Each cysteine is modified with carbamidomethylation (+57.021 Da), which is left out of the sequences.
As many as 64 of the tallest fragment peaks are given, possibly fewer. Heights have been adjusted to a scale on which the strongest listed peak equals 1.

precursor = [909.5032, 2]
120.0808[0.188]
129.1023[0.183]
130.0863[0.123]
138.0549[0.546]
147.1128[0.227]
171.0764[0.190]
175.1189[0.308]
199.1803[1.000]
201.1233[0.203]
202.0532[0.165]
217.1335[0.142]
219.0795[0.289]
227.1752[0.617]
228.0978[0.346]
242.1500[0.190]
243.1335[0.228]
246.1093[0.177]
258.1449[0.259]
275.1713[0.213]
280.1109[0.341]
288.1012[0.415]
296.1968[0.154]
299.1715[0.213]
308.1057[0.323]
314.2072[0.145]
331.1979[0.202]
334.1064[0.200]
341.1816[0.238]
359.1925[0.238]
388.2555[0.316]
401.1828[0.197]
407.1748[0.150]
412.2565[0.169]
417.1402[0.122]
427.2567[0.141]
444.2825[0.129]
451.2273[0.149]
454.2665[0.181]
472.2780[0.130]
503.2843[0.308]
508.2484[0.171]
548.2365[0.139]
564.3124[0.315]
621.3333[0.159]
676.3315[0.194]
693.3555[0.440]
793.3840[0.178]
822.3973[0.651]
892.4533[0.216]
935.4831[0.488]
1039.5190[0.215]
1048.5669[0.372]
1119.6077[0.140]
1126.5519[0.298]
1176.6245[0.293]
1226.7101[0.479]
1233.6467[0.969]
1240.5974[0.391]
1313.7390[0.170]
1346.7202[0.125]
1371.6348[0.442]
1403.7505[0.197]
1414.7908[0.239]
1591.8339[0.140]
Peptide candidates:
1. LLSTGLGGALIEW(kyn)DLQK (prob. 90%)
Mods: oxidation to kynurenine on W13
Share of listed intensity explained: 56%
Bond coverage: 15 of 16
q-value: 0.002
Observed mass: 1816.992 Da
Order taken from the database: none
Matched peaks: y1-18 (129.1023); y1-17 (130.0863); y1 (147.1128); a2 (199.1803); int. LS (201.1233); b2 (227.1752); int. STG-18 (228.0978); int. LQ (242.1500); int. IE (243.1335); int. STG (246.1093); y2-17 (258.1449); y2 (275.1713); b3-18 (296.1968); int. LGGA (299.1715); b3 (314.2072); int. LSTG (359.1925); y3 (388.2555); int. ALIE (427.2567); a5 (444.2825); b5-18 (454.2665); b5 (472.2780); y4 (503.2843); int. IEW(kyn)D (548.2365); y5-17 (676.3315); y5 (693.3555); y6 (822.3973); y7 (935.4831); y8 (1048.5669); y9 (1119.6077); y10 (1176.6245); y11 (1233.6467); y12 (1346.7202); y13 (1403.7505); y15 (1591.8339)

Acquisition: Organisms in this study: Spodoptera frugiperda and Trichoplusia ni. Recorded for this sample: strain: Sf21; material: cells; extract: tryptic peptides, high pH reversed-phase prefractionated; method: MaxQuant Andromeda peak list, HCD FTMS. Cleavage enzyme: trypsin. Note that fragments of known charge are reported as if singly charged.